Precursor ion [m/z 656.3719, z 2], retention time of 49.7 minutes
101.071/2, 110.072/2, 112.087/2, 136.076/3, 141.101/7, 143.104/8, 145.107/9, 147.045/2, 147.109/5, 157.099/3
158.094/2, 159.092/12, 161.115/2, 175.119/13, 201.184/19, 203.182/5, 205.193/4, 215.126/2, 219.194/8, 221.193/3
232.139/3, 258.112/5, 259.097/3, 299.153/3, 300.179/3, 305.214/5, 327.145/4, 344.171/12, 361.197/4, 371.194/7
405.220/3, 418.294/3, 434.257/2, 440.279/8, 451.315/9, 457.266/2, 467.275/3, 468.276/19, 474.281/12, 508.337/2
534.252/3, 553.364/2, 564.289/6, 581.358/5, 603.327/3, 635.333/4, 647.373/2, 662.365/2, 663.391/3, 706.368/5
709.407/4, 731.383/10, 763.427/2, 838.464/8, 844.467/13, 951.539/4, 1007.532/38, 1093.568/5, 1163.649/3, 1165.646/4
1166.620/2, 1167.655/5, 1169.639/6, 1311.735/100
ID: [iTRAQ8plex]-YIQELWR [99%]
Mods: an iTRAQ 8-plex tag on the N-terminus; Chemical formula: C55[13C]7H94N15[15N]O15; Monoisotopic mass: 1310.7290 Da; Explained intensity: 54%; Protein: Large ribosomal subunit protein eL15 (RPL15, P61313); Organism: Homo sapiens; Observed mass: 1310.729 Da; Order not fixed by the main ion series: none
Annotation: [(175.119, "y(1)"), (361.197, "y(2)"), (474.281, "y(3)"), (603.327, "y(4)"), (731.383, "y(5)"), (844.467, "y(6)"), (468.276, "b(1)"), (581.358, "b(2)"), (709.407, "b(3)"), (838.464, "b(4)"), (951.539, "b(5)"), (158.094, "y(1)-NH3"), (344.171, "y(2)-NH3"), (440.279, "a(1)"), (553.364, "a(2)"), (647.373, "precursor-H2O++"), (1311.735, "precursor"), (371.194, "int(IQE)"), (101.071, "imm. Q"), (112.087, "imm. R-NH3"), (136.076, "imm. Y"), (159.092, "imm. W"), (305.214, "intact tag")]

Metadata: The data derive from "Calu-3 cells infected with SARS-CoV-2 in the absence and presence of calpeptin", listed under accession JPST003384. The sample is from Homo sapiens. Sample details: strain: Calu-3; material: cells. Peptides were produced with trypsin as the protease. Instrument used: TripleTOF 5600.